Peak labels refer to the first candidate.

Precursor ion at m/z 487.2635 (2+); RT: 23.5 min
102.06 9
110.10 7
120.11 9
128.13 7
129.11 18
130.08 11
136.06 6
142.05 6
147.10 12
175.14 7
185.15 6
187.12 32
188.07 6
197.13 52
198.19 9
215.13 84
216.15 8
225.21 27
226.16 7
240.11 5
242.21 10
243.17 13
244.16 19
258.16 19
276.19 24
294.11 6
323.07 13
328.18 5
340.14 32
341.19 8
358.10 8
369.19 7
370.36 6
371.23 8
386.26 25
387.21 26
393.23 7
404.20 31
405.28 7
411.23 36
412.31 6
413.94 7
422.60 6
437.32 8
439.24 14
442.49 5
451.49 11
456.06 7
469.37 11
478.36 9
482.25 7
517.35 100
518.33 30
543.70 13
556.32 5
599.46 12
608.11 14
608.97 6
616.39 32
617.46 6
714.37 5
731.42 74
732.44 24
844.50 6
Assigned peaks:
| m/z | ion |
|---|---|
| 147.10 | y1 |
| 276.19 | y2 |
| 404.20 | y3 |
| 517.35 | y4 |
| 616.39 | y5 |
| 731.42 | y6 |
| 844.50 | y7 |
| 243.17 | b2 |
| 358.10 | b3 |
| 129.11 | y1-18 |
| 258.16 | y2-18 |
| 386.26 | y3-18 |
| 387.21 | y3-17 |
| 599.46 | y5-17 |
| 714.37 | y6-17 |
| 225.21 | b2-18 |
| 340.14 | b3-18 |
| 439.24 | b4-18 |
| 102.06 | a1 |
| 215.13 | a2 |
| 478.36 | precursor-18^2 |
| 405.28 | y3+i |
| 518.33 | y4+i |
| 617.46 | y5+i |
| 732.44 | y6+i |
Possible sequences: {"ELDVLQEK": "99%"}
PTMs: none
Monoisotopic mass: 972.5128 Da
Mass error: -0.3 ppm
Intensity explained: 61%
Backbone bonds with an ion: 7 of 7
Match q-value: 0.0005
Protein: Adenylosuccinate synthetase (purA, B8I5L3)
Residues: 111-118

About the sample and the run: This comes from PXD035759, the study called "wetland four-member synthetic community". Conditions of this sample: organism: Ruminiclostridium cellulolyticum + Desulfovibrio vulgaris + Methanospirillum hungatei + Methanosaeta concilii; strain: H10 + Hildenborough + JF-1 + GP6; material: cells (quad-culture cell pellet); medium: modified VM medium with 10 g/L cellulose. Digest: trypsin. For these measurements the instrument was LTQ Orbitrap Elite and fragmentation was done by HCD. Fragment tolerance: 0.5 m/z.